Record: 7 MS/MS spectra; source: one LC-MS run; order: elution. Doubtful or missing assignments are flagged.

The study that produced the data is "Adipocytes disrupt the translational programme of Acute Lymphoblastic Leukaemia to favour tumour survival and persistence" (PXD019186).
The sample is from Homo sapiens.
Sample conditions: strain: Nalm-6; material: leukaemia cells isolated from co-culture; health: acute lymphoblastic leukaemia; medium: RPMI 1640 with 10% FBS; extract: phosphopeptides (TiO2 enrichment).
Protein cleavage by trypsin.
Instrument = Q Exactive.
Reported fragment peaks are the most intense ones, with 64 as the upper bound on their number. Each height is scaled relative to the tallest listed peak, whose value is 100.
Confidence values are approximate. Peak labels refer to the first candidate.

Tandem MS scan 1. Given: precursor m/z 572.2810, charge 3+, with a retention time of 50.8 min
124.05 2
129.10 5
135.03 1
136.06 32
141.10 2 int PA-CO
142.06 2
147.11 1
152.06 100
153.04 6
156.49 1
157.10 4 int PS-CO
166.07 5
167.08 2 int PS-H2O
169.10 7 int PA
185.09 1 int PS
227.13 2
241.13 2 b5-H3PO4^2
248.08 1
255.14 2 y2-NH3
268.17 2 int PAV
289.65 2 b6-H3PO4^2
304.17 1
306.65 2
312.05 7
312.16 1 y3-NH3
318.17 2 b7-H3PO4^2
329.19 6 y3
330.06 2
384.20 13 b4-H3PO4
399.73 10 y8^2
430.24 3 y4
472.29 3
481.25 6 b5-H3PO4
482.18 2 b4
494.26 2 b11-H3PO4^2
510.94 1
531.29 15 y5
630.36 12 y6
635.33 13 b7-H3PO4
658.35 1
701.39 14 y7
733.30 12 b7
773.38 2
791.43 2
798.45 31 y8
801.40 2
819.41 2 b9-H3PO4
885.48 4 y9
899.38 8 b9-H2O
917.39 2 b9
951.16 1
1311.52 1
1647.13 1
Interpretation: SRAS[Phospho]PPGPSPAVTTGPR (confidence 0.90) or S[Phospho]RASPPGPSPAVTTGPR (confidence 0.10)
These differ only in where the modification sits.

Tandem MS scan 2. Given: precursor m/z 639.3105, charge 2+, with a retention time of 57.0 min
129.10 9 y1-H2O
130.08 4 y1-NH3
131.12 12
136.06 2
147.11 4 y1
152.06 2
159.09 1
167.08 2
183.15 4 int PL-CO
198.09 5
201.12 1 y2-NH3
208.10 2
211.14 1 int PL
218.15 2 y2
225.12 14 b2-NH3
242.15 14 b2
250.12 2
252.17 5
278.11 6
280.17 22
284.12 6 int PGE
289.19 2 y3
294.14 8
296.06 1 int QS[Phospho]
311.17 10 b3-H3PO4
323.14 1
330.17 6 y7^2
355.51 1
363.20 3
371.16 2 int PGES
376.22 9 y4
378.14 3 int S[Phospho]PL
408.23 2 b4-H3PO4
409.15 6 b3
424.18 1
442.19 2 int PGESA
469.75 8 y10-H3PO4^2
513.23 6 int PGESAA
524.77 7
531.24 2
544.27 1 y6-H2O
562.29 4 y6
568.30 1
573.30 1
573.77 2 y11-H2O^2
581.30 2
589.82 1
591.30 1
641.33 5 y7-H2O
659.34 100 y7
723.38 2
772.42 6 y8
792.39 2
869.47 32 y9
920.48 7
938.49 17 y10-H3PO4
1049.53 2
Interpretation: LQS[Phospho]PLPGESAAK (confidence 0.99)

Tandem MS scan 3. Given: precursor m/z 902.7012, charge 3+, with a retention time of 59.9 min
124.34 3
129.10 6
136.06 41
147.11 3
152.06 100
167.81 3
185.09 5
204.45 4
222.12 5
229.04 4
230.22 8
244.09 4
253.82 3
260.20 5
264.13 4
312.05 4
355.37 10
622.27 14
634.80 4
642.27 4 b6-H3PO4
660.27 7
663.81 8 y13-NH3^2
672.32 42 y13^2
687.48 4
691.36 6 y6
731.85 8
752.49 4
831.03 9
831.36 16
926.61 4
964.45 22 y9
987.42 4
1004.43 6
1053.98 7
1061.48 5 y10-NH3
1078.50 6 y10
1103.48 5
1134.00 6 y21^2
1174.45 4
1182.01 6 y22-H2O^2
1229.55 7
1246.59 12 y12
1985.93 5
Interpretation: S[Phospho]GTNHYSTSSC[Carbamidomethyl]TPPANGTDSIMANR (confidence 0.20) or SGTNHYSTSSC[Carbamidomethyl]T[Phospho]PPANGTDSIMANR (confidence 0.15) or SGTNHYSTSS[Phospho]C[Carbamidomethyl]TPPANGTDSIMANR (confidence 0.15) or SGTNHYSTS[Phospho]SC[Carbamidomethyl]TPPANGTDSIMANR (confidence 0.15)
These differ only in where the modification sits.

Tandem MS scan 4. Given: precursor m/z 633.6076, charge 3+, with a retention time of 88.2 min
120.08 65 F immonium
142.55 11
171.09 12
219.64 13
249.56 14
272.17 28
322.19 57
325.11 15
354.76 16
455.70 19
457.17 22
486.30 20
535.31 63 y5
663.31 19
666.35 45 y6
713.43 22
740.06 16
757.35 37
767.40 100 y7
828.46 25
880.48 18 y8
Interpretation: ETS[Phospho]FGSSENITMTSLSK (confidence 0.30) or ETSFGS[Phospho]SENITMTSLSK (confidence 0.20) or ETSFGSS[Phospho]ENITMTSLSK (confidence 0.20) or ET[Phospho]SFGSSENITMTSLSK (confidence 0.15)
These differ only in where the modification sits.

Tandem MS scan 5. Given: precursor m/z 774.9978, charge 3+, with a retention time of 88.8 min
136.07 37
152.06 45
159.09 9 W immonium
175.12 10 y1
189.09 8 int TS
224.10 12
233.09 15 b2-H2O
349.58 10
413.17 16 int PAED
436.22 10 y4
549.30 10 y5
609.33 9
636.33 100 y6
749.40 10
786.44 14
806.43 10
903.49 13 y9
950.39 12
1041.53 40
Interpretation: YSEWTSPAEDSS[Phospho]PGISLSSSR (confidence 0.30) or YSEWTS[Phospho]PAEDSSPGISLSSSR (confidence 0.25) or YS[Phospho]EWTSPAEDSSPGISLSSSR (confidence 0.20) or YSEWTSPAEDS[Phospho]SPGISLSSSR (confidence 0.10)
These differ only in where the modification sits.

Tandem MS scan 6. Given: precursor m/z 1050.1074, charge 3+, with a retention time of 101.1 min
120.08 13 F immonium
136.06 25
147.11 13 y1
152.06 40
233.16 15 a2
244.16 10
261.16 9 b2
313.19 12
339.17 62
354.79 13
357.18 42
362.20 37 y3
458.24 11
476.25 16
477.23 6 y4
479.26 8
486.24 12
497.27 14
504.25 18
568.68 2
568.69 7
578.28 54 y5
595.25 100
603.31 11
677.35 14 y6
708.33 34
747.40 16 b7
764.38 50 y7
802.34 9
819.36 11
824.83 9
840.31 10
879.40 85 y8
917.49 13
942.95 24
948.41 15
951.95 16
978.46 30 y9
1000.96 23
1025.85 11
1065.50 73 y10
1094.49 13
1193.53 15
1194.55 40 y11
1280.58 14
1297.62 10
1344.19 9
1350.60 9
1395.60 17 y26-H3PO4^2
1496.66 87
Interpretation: LFSGTQIS[Phospho]TIAES[Phospho]EDSQESVDSVTDSQK (confidence 0.20) or LFSGTQIS[Phospho]TIAESEDS[Phospho]QESVDSVTDSQK (confidence 0.15) or LFSGTQISTIAES[Phospho]EDS[Phospho]QESVDSVTDSQK (confidence 0.10) or LFSGTQIST[Phospho]IAES[Phospho]EDSQESVDSVTDSQK (confidence 0.10)
These differ only in where the modification sits.

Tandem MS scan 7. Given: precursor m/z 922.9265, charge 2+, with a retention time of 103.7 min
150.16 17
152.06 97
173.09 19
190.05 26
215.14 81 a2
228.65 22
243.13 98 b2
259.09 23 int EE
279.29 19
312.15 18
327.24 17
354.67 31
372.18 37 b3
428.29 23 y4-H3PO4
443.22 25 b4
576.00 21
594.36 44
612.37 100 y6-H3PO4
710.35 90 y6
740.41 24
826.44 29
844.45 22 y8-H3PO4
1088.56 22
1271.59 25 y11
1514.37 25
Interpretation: LEEAMSELTMPSS[Phospho]VLK (confidence 0.80) or LEEAMSELTMPS[Phospho]SVLK (confidence 0.10)
These differ only in where the modification sits.